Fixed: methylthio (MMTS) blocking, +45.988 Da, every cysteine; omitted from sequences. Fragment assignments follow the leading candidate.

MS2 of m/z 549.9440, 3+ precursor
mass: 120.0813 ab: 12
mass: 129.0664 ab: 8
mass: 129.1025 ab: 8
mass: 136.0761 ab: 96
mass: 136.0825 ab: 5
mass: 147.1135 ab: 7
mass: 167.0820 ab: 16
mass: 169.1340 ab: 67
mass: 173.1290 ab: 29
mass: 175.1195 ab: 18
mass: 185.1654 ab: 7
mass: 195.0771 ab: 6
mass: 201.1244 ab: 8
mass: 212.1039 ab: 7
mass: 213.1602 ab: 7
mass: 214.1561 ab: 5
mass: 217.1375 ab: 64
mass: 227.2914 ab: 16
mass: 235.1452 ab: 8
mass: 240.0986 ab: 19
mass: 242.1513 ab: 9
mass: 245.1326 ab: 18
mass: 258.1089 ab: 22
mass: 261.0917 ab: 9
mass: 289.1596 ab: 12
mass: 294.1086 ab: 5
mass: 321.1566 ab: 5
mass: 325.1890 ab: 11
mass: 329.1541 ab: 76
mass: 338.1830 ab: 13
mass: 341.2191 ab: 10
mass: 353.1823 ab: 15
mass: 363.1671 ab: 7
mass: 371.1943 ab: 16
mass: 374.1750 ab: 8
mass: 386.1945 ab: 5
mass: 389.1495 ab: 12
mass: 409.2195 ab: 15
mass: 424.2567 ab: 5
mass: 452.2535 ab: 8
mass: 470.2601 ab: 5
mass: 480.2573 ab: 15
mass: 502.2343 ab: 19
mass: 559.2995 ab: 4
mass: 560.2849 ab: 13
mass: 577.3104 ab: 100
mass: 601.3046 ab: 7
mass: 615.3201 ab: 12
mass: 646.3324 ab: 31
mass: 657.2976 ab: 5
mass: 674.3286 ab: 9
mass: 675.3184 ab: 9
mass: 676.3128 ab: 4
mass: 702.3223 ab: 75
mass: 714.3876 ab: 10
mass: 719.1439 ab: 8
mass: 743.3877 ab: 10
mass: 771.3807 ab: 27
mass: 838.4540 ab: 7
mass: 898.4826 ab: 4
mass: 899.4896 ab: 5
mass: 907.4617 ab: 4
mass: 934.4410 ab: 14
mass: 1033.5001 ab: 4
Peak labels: 577.3104 y5, 136.0761 imm(Y), 329.1541 y6-17^2+, 217.1375 a2, 771.3807 y7, 258.1089 internal-EQ, 240.0986 internal-EQ-18, 502.2343 b4, 175.1195 y1, 245.1326 b2, 167.0820 internal-PN(-17.03)-28, 371.1943 internal-EQL, 353.1823 internal-EQL-18, 409.2195 y3, 480.2573 y4, 934.4410 y8, 338.1830 y2, 560.2849 y5-17, 289.1596 y5^2+, 389.1495 internal-MEQ, 615.3201 b5, 714.3876 b6, 341.2191 internal-QLV, 674.3286 y6, 242.1513 internal-QL, 261.0917 internal-ME, 374.1750 b3, 185.1654 internal-LV-28, 213.1602 internal-LV, 363.1671 internal-PN(-17.03)PA, 195.0771 internal-PN(-17.03), 470.2601 internal-EQLV, 657.2976 y6-17, 386.1945 y7^2+, 214.1561 internal-QL-28, 321.1566 y2-17
Likeliest peptide: LMEQLVYPN(-17.03)PAAYR (favoured, 75%)

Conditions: Sample organism: Arabidopsis thaliana. Sample conditions: strain: Col-0; material: seedlings, 7-day-old; extract: streptavidin pull-down of biotinylated proteins, on-bead trypsin digest. The sample was digested using trypsin. MS/MS on Orbitrap Exploris 480, fragmentation by HCD.